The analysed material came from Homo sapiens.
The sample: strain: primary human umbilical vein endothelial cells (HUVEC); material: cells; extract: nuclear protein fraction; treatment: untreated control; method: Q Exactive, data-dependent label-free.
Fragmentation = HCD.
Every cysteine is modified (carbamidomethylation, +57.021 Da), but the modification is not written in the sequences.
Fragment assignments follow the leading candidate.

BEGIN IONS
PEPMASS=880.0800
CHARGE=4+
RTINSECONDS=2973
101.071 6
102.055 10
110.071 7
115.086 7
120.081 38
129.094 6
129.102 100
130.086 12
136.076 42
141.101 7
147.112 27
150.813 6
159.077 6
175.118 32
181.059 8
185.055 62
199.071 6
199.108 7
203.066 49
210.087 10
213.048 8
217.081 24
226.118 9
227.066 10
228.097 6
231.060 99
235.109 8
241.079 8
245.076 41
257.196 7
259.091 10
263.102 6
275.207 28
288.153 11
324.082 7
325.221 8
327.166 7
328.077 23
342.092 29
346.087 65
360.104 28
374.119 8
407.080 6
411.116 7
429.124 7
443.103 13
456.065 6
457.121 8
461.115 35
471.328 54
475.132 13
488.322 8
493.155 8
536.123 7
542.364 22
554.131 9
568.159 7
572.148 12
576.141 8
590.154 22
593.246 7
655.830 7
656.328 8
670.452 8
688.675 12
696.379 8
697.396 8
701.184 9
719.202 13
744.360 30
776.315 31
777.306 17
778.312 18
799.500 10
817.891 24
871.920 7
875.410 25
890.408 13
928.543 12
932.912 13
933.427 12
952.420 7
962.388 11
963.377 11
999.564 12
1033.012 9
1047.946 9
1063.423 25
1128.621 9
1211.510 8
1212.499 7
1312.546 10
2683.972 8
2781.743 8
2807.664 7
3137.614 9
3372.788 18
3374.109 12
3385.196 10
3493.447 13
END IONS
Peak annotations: 147.112 -> y1 +K | 275.207 -> y2 +K | 471.328 -> y4 +PV | 542.364 -> y5 +A | 670.452 -> y6 +K | 799.500 -> y7 +E | 928.543 -> y8 +E | 1128.621 -> y10 +EA | 744.360 -> y13++ +DDE | 817.891 -> y14++ +F | 875.410 -> y15++ +D | 1047.946 -> y18++ +DDD | 231.060 -> b2 +DD | 346.087 -> b3 +D | 461.115 -> b4 +D | 590.154 -> b5 +E | 719.202 -> b6 +E | 129.102 -> y1-H2O | 130.086 -> y1-NH3 | 257.196 -> y2-H2O | 3385.196 -> y29-NH3 | 213.048 -> b2-H2O | 328.077 -> b3-H2O | 443.103 -> b4-H2O | 572.148 -> b5-H2O | 701.184 -> b6-H2O | 203.066 -> a2 | 217.081 -> DE-CO internal | 227.066 -> DE-H2O internal | 235.109 -> DF-CO internal | 241.079 -> EE-H2O internal | 245.076 -> DE internal | 259.091 -> EE internal | 263.102 -> DF internal | 325.221 -> PVK internal | 342.092 -> DDE-H2O internal | 360.104 -> DDE internal | 374.119 -> DEE internal | 475.132 -> DDDE internal | 493.155 -> DDDF internal | 102.055 -> imm(E) | 120.081 -> imm(F)
Matches:
#1 DDDDEEDDDEDDDDDDFDDEEAEEKAPVKK (confidence 90%)
PTMs: none | Mass error: +8.3 ppm | Matched intensity: 60% | Protein match: Nucleophosmin (NPM1, P06748) | Residues: 165-194 | Organism: Homo sapiens | Measured neutral mass: 3516.291 Da | Residues the ladder does not order: D7-D12, D18-E20, E21-A22, P27-V28